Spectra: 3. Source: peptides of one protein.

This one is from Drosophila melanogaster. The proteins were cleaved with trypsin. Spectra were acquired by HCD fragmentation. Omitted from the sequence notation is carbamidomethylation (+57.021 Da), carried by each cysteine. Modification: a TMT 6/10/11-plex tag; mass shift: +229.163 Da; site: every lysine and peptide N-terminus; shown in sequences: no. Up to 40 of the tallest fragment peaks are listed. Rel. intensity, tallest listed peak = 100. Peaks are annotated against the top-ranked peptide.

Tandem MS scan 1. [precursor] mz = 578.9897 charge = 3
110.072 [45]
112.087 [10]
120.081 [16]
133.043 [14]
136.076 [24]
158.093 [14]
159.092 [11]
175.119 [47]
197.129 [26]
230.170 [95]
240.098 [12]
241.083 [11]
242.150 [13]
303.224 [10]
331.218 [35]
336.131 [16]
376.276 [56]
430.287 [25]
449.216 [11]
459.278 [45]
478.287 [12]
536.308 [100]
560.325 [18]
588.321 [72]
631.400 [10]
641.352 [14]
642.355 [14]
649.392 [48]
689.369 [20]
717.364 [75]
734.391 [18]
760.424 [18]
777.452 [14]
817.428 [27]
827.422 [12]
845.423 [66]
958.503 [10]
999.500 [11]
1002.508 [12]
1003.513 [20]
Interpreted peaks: 536.308 y2 | 230.170 whole tag | 717.364 b4 | 588.321 b3 | 845.423 b5 | 376.276 y1 | 649.392 y3 | 459.278 b2 | 331.218 b1 | 817.428 a5 | 689.369 a4 | 760.424 y4-NH3 | 560.325 a3 | 133.043 C(cam) immonium | 777.452 y4 | 242.150 int. QL | 303.224 a1 | 958.503 b6
Candidates: {"TQEEQLQLCK": 0.99}

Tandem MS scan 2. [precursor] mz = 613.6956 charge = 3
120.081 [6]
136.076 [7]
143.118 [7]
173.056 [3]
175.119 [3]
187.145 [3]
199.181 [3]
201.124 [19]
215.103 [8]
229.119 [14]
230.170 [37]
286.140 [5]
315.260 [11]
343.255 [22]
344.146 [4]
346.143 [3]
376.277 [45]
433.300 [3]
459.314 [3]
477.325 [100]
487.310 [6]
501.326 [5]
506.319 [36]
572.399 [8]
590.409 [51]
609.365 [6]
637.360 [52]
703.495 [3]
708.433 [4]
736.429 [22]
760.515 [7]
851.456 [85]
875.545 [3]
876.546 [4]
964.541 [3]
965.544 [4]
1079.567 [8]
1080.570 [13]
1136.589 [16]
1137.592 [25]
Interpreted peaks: 477.325 y2 | 851.456 b5 | 637.360 b3 | 590.409 y3 | 376.277 y1 | 230.170 whole tag | 506.319 b2 | 343.255 b1 | 736.429 b4 | 201.124 int. DI-CO | 1136.589 b8 | 229.119 int. DI | 315.260 a1 | 1079.567 b7 | 572.399 y3-H2O | 215.103 int. VD | 760.515 y5 | 136.076 Y immonium | 609.365 a3 | 286.140 int. IDG | 708.433 a4 | 344.146 int. DID | 965.544 b6 M+1 | 964.541 b6 | 459.314 y2-H2O | 703.495 y4 | 173.056 int. DG | 346.143 int. MVD | 875.545 y6
Candidates: {"IYMVDIDGLLTK": 0.99}

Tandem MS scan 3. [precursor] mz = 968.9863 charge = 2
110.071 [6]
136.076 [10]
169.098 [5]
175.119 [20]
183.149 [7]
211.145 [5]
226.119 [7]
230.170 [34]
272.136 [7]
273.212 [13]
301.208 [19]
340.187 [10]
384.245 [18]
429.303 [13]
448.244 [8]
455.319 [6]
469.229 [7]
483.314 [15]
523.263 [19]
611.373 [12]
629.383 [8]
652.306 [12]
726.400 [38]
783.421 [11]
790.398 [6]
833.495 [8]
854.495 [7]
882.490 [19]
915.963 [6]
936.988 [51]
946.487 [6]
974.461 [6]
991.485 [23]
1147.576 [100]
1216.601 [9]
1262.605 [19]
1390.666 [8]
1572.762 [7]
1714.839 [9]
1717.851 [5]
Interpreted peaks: 1147.576 y10 | 936.988 p-CH4SO^2 | 726.400 b5-CH4SO | 230.170 whole tag | 991.485 y8 | 175.119 y1 | 1262.605 y11 | 301.208 b1 | 523.263 y4 | 882.490 b7-CH4SO | 384.245 b2-CH4SO | 483.314 b3-CH4SO | 273.212 a1 | 611.373 b4-CH4SO | 652.306 y5 | 783.421 b6-CH4SO | 340.187 int. PIE | 136.076 Y immonium | 1390.666 y12 | 448.244 b2 | 469.229 int. PIEE | 272.136 y2-NH3 | 183.149 int. PI-CO | 1572.762 y14-CH4SO | 946.487 b7 | 790.398 b5 | 974.461 y8-NH3 | 211.145 int. PI
Candidates: {"AM[+15.9949]VQDGVPIEEAYNR": 0.99}

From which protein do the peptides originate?
Malic enzyme (Men-b, E1JIZ4).

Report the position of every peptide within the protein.
TQEEQLQLCK (88-97), AMVQDGVPIEEAYNR (354-368), IYMVDIDGLLTK (369-380).

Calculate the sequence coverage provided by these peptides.
They cover 37 of 624 residues (6%).